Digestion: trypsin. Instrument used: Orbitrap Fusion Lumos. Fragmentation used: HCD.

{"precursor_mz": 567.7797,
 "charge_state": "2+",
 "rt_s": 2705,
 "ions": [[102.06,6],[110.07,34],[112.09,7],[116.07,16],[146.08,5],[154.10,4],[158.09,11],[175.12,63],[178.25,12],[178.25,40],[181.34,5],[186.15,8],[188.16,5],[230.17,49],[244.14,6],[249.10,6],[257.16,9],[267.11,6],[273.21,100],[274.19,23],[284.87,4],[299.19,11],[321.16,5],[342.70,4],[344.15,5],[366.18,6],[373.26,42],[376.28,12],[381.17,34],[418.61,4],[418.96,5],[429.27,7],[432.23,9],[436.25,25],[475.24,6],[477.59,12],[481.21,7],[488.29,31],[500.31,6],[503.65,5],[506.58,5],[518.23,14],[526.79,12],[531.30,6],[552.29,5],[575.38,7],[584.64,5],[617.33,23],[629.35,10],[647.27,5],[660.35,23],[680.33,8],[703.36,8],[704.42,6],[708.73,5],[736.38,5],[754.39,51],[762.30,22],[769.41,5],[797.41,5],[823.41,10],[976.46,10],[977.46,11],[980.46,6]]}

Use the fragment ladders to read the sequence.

From precursor m/z 567.7797 and charge 2+, the neutral mass comes to 1133.545 Da.

y series from the C-terminal end, starting value H2O + H+ (19.018):
y1 175.12: +156.10 = R
y2 274.19: +99.07 = V
y3 373.26: +99.07 = V
y4 488.29: +115.03 = D
y5 617.33: +129.04 = E
y6 754.39: +137.06 = H
End of the y ladder to MH+: 380.16 = C(+47.98) with the terminal +229.16

b ladder, starting at 1.007 for a proton, read from the N-terminus:
b1 381.17: +380.16 = C(+47.98) with the terminal +229.16
b2 518.23: +137.06 = H
b3 647.27: +129.04 = E
b4 762.30: +115.03 = D
MH+ - H2O - last b ion: 354.24 = residues left unassigned

The matched peptide is [+229.1629]-C[+47.9847]HEDVVR, calculated mass 1133.534 Da.

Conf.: very likely, 90%
Annotation:
- 102.06: immonium E
- 110.07: immonium H
- 112.09: immonium R-NH3
- 158.09: y1-NH3
- 175.12: y1
- 230.17: intact tag
- 257.16: y2-NH3
- 274.19: y2
- 344.15: int EDV
- 373.26: y3
- 381.17: b1
- 481.21: int HEDV
- 488.29: y4
- 518.23: b2
- 617.33: y5
- 647.27: b3
- 736.38: y6-H2O
- 754.39: y6
- 762.30: b4